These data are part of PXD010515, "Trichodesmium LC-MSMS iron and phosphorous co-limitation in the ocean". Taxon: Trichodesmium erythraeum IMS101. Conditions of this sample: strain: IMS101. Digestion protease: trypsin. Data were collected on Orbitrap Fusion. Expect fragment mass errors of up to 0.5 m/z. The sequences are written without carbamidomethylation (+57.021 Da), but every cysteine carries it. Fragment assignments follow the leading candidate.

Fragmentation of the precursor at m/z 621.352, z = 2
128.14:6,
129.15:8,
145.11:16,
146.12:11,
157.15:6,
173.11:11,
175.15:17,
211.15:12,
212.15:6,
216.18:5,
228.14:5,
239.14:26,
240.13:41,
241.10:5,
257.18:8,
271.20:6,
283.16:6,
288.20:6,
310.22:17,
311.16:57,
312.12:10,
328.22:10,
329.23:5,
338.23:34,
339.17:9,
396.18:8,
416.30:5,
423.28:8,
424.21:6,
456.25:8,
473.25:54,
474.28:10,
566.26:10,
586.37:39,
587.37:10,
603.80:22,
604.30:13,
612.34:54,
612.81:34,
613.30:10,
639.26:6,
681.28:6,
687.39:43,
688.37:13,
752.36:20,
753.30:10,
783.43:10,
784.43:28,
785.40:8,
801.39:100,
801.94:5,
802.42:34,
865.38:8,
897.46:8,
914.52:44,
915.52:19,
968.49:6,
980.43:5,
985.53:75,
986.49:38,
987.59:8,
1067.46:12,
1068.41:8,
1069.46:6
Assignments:
y1+ +R: 175.15
y2+ +I: 288.20
y3+ +Q: 416.30
y4+ +G: 473.25
y5+ +I: 586.37
y6+ +T: 687.39
y7+ +N: 801.39
y8+ +L: 914.52
y9+ +A: 985.53
b2+ +QQ: 257.18
b3+ +A: 328.22
b10+: 1067.46
y1-H2O+: 157.15
y2-NH3+: 271.20
y4-NH3+: 456.25
y7-H2O+: 783.43
y7-NH3+: 784.43
y8-NH3+: 897.46
y9-NH3+: 968.49
b2-H2O+: 239.14
b2-NH3+: 240.13
b3-H2O+: 310.22
b3-NH3+: 311.16
b4-H2O+: 423.28
b6-NH3+: 639.26
b7-NH3+: 752.36
precursor-H2O++: 612.34
y4+ isotope: 474.28
y5+ isotope: 587.37
y6+ isotope: 688.37
b7-NH3+ isotope: 753.30
y7-NH3+ isotope: 785.40
y8+ isotope: 915.52
y9+ isotope: 986.49
b10+ isotope: 1068.41
Proposed peptide: QQALNTIGQIR (prob. 0.99)
Elemental formula: C52H92N18O17
Monoisotopic mass: 1240.6888 Da
Matched intensity: 72%
Bonds covered: 9 of 10
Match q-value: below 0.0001
Protein: L-glutamate gamma-semialdehyde dehydrogenase (Tery_3446, Q10YY5)
Species: Trichodesmium erythraeum
Order taken from the database: none